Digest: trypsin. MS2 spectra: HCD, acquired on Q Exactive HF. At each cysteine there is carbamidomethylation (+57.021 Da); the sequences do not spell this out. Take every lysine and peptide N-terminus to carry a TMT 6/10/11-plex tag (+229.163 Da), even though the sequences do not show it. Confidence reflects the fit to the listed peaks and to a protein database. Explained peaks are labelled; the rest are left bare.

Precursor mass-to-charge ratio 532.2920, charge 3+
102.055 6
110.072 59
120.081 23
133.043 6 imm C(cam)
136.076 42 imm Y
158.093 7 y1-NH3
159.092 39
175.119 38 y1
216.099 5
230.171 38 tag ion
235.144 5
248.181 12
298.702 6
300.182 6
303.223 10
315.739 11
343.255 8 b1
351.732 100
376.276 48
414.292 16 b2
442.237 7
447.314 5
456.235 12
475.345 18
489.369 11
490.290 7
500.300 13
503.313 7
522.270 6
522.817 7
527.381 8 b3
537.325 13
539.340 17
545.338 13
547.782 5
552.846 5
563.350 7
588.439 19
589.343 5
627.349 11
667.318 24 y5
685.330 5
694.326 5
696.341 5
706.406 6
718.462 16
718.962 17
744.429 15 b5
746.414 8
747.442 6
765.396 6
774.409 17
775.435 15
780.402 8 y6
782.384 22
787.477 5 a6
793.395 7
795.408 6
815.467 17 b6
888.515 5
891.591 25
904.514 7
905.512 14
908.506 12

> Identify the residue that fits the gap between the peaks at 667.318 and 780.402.
Taking the difference yields 113.084, in agreement with leucine or isoleucine (L/I), residue mass 113.084.

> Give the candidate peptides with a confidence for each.
1) IAICGAISQYNR (almost certain, 99%)

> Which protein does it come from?
Prostaglandin reductase 1 (Ptgr1, P97584), residues 236 to 247; it is shared, with other genes numbering 1.

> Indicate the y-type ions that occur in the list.
y1, y5 and y6.

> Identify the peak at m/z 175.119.
That peak, m/z 175.119, is y1: the last residue (R), charge 1+.